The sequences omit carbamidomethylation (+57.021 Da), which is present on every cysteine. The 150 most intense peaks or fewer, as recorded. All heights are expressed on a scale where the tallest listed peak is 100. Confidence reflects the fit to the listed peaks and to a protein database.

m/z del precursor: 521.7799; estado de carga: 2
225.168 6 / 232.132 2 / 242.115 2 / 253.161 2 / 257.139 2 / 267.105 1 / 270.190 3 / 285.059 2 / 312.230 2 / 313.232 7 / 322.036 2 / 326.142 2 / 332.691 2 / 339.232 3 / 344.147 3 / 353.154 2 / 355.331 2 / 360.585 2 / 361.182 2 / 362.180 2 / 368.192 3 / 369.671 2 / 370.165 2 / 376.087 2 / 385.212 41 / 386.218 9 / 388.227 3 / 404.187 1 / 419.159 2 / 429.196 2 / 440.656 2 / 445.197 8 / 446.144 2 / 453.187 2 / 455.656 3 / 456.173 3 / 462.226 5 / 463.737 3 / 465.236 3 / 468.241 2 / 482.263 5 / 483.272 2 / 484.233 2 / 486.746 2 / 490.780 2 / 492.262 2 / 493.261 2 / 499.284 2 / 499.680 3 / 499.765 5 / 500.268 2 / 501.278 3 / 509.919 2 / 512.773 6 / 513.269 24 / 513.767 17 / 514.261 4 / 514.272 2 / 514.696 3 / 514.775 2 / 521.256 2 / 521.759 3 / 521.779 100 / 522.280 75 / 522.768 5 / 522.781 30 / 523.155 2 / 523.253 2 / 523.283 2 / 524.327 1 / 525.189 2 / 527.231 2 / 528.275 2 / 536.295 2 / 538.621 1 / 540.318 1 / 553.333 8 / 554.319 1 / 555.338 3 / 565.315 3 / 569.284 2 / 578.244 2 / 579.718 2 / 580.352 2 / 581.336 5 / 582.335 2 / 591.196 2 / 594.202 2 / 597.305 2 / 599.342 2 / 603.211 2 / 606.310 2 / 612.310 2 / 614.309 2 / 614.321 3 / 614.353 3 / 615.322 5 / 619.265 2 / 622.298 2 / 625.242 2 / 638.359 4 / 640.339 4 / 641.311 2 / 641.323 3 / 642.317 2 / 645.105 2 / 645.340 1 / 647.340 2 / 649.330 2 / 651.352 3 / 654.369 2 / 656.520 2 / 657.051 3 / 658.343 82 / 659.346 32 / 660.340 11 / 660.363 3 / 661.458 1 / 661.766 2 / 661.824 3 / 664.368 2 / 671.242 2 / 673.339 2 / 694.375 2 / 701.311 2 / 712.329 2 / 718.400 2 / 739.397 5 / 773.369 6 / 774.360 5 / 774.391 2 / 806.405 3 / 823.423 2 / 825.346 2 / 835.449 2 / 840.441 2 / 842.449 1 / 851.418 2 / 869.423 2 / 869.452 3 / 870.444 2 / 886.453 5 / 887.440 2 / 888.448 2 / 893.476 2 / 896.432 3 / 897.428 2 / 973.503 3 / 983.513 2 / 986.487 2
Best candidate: RIDPVTGER 0.99
Calculated mass: 1041.5567 Da
Precursor error: -11.0 ppm
Bonds covered: 7 of 8
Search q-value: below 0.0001
Measured neutral mass: 1041.545 Da
Residues whose order the peaks leave open: E8-R9
Matched peaks: b2-NH3 253.161, b2 270.190, b6-H2O++ 332.691, y3-NH3 344.147, y3 361.182, b3-NH3 368.192, b3 385.212, b3 13C 386.218, y4-NH3 445.197, y4 462.226, b4-NH3 465.236, b4 482.263, PVTGE internal 484.233, parent-H2O++ 512.773, parent-NH3++ 513.269, parent-NH3++ 13C 513.767, parent-NH3++ 13C2 514.272, parent-NH3++ 13C3 514.775, parent++ 521.779, parent++ 13C 522.280, parent++ 13C2 522.781, parent++ 13C3 523.283, b5 581.336, b5 13C 582.335, y6-H2O 640.339, y6-NH3 641.323, y6 658.343, y6 13C 659.346, b6-H2O 664.368, b7 739.397, y7 773.369, b8-NH3 851.418, y8-NH3 869.423, y8 886.453

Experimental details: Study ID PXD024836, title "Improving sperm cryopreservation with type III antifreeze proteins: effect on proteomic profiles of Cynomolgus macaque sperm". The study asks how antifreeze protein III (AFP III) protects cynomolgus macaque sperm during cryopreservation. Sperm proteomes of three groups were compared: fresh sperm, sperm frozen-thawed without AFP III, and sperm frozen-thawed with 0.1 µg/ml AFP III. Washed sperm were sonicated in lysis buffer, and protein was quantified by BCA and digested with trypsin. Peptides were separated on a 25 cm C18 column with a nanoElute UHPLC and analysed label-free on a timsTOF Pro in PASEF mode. Experimental condition: organism: Macaca fascicularis; material: sperm. The proteins had been digested by trypsin. Recorded on timsTOF Pro.